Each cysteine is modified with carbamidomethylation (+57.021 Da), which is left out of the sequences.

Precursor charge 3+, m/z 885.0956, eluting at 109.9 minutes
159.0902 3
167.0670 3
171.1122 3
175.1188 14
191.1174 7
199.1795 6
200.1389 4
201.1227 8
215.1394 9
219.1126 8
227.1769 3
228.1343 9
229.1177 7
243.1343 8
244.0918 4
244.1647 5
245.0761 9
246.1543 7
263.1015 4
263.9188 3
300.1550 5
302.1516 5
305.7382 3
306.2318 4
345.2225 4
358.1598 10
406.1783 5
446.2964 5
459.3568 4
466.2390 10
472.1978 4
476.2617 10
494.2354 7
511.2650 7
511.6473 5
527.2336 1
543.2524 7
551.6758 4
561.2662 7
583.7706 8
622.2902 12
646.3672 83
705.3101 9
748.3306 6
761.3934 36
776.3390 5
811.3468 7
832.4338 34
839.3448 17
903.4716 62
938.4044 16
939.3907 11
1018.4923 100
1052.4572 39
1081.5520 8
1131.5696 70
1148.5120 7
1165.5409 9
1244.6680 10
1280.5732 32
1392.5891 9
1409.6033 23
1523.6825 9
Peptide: IENHQGCVNLDEIIDAADGIMVAR
Confidence: very high, 99%
Also possible: nothing close
Modifications: only the fixed ones
Chemical formula: C110H181N33O39S2
Theoretical neutral mass: 2652.2636 Da
Bonds covered: 19 of 23
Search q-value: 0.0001
Source protein: Pyruvate kinase (g.25095, A0A1B6G1K6)
Observed mass: 2652.265 Da
Assignments: 1018.49: y_10 | 646.37: y_6 | 1131.57: y_11 | 903.47: y_9 | 1052.46: b_9 | 761.39: y_7 | 832.43: y_8 | 1280.57: b_11 | 1409.60: b_12 | 839.34: b_7 | 938.40: b_8 | 175.12: y_1 | 622.29: b_5 | 466.24: a_4 | 476.26: y_4 | 358.16: int(LDE) | 1244.67: y_12 | 215.14: a_2 | 705.31: b_12++ | 245.08: int(DE) | 1165.54: b_10 | 228.13: int(NL) | 1392.59: b_12-NH3 | 243.13: b_2 | 201.12: int(LD-CO) | 229.12: int(LD) | 246.15: y_2 | 1148.51: b_10-NH3 | 494.24: b_4 | 811.35: a_7 | 199.18: int(II-CO) | 302.15: int(GIM) | 300.16: int(IDA) | 345.22: y_3 | 244.09: int(EN) | 200.14: int(NL-CO) | 227.18: int(II) | 171.11: int(GI)

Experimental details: Conditions of this sample: organism: Cuerna striata; material: spermatostyles (pooled from several males); extract: SDS-PAGE gel slice, in-gel tryptic digest; fraction: gel slice 3. Enzyme used for proteolysis: trypsin. The peptides were measured on Orbitrap Fusion Lumos.